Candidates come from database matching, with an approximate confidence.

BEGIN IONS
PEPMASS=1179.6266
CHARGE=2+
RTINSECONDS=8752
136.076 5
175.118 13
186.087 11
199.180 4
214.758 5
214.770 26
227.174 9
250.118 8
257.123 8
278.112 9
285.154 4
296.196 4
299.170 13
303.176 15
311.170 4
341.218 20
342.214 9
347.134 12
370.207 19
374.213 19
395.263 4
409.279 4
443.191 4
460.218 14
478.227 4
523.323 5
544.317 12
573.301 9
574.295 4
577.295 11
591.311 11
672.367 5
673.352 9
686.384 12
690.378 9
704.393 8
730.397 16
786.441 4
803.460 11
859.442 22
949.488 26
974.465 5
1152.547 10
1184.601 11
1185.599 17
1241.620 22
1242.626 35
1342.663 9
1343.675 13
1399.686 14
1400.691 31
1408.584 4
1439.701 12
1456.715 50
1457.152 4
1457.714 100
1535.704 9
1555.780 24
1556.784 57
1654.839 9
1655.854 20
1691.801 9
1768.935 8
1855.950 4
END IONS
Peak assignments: y1 +R (175.118); y3 +GA (303.176); y4 +A (374.213); y6 +GI (544.317); y7 +W (730.397); y8 +E (859.442); y9 +D (974.465); y11 +PL (1184.601); y12 +G (1241.620); y13 +T (1342.663); y14 +G (1399.686); y15 +G (1456.715); y16 +V (1555.780); y17 +V (1654.839); b2 +LI (227.174); b3 +N (341.218); b5 +YS (591.311); b6 +L (704.393); b7 +V (803.460); b5-H2O (573.301); b6-H2O (686.384); b7-NH3 (786.441); a2 (199.180); int(GIAG) (299.170); int(INYS) (478.227); immonium Y (136.076); y13 iso1 (1343.675)
First choice: LINYSLVVGGTGPLDEWGIAGAR, probability 0.99
Mods: none
Elemental formula: C107H168N28O32
Monoisotopic mass: 2357.2379 Da
Stretches of unproven order: Y4-S5, P13-L14, G18-I19, G21-A22

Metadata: Experimental condition: organism: microbial mat metagenome (Epsilon- and Gammaproteobacteria); material: filamentous microbial biofilm; setting: shallow-water marine gas vent, about 3 m depth; extract: total protein, Laemmli buffer and urea, in-gel trypsin digest; method: label-free nanoLC-MS/MS, C18, Q Exactive HF, data-dependent acquisition. The proteins had been digested by trypsin.